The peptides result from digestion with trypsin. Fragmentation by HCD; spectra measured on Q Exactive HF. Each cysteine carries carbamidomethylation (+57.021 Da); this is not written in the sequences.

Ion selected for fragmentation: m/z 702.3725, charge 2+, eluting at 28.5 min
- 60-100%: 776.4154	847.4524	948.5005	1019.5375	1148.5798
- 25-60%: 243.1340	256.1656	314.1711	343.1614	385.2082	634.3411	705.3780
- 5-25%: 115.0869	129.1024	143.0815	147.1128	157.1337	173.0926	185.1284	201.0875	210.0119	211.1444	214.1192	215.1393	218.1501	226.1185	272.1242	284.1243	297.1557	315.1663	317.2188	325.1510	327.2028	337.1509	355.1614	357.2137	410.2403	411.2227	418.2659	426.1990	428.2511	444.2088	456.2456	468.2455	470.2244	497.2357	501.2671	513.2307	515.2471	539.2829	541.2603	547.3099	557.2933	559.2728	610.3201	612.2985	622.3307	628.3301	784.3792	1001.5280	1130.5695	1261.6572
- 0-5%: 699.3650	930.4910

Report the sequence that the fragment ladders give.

Given a precursor m/z of 702.3725 and a charge of 2+, the neutral mass equals 1402.730 Da.

y series read C-terminus first; origin at water plus a proton (19.018):
y1 147.1128: +128.0950 = K
y2 218.1501: +71.0373 = A
y3 317.2188: +99.0687 = V
y4 418.2659: +101.0471 = T
y5 547.3099: +129.0440 = E
y6 634.3411: +87.0312 = S
y7 705.3780: +71.0369 = A
y8 776.4154: +71.0374 = A
y9 847.4524: +71.0370 = A
y10 948.5005: +101.0481 = T
y11 1019.5375: +71.0370 = A
y12 1148.5798: +129.0423 = E
y13 1261.6572: +113.0774 = L/I
Whole peptide (MH+) minus the last y ion: 142.08 = maybe A + A

Starting from a proton (1.007), the b series reads from the N-terminus:
b2 143.0815: +142.0742 = maybe A + A
b3 256.1656: +113.0841 = L/I
b4 385.2082: +129.0426 = E
b5 456.2456: +71.0374 = A
b6 557.2933: +101.0477 = T
b7 628.3301: +71.0368 = A
b8 699.3650: +71.0349 = A

Together the steps give <142.0742>LEATAAASETVAK, with each open stretch written as its mass. L = Leu or Ile.

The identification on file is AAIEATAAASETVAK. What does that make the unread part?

- AA: calculated 142.074, observed 142.0742
Total: 1402.730 Da calculated, 1402.730 Da from the precursor.

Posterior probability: 0.99
Annotated peaks:
115.09 a2
129.10 y1-H2O
143.08 b2
147.11 y1
157.13 int AI-CO
173.09 int AT
185.13 int AI
201.09 int EA
214.12 int AAA
215.14 int IE-CO
218.15 y2
243.13 int IE
256.17 b3
314.17 int AIE
315.17 int ATAA
317.22 y3
357.21 a4
385.21 b4
418.27 y4
428.25 a5
456.25 b5
501.27 y11-H2O²⁺
539.28 b6-H2O
547.31 y5
557.29 b6
610.32 b7-H2O
622.33 y13-H2O²⁺
628.33 b7
634.34 y6
699.37 b8
705.38 y7
776.42 y8
847.45 y9
930.49 y10-H2O
948.50 y10
1001.53 y11-H2O
1019.54 y11
1130.57 y12-H2O
1148.58 y12
1261.66 y13